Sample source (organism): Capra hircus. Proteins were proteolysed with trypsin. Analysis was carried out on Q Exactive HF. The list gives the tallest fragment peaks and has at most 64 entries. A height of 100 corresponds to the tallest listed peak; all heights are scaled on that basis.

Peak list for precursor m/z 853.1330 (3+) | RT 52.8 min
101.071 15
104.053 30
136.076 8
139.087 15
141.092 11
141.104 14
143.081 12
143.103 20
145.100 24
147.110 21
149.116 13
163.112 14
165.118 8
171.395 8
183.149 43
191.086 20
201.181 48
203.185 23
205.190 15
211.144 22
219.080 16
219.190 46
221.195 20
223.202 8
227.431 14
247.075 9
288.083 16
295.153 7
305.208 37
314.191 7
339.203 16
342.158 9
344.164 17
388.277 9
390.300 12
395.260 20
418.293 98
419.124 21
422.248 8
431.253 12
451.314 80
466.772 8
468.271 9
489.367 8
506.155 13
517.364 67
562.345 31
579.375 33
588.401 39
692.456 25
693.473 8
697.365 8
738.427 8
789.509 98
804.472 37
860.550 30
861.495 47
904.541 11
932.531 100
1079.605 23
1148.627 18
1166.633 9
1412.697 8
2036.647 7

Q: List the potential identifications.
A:
#1 [+304.2054]-LVATDGAFSMDGDIAPLQK[+304.2054] (confidence 99%)

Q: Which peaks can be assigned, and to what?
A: 101.07 [immonium Q], 104.05 [immonium M], 183.15 [int PL-28], 191.09 [int SM-28], 211.14 [int PL], 219.08 [int SM], 247.08 [int MD], 288.08 [int DGD], 339.20 [int PLQ], 390.30 [a1], 395.26 [y4^2], 418.29 [b1], 419.12 [int MDGD], 451.31 [y1], 489.37 [a2], 517.36 [b2], 562.35 [y2-17], 579.38 [y2], 588.40 [b3], 692.46 [y3], 789.51 [y4], 804.47 [b5], 860.55 [y5], 861.50 [b6], 904.54 [a7], 932.53 [b7], 1079.61 [b8], 1148.63 [b9-18], 1166.63 [b9], 1412.70 [b11]

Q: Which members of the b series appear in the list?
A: b1, b2, b3, b5, b6, b7, b8, b9 and b11.

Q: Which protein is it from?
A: G-protein coupled receptors family 1 profile domain-containing protein (A0A8C2SJV1), residues 198 to 216 (not unique: other genes encoding it, 4).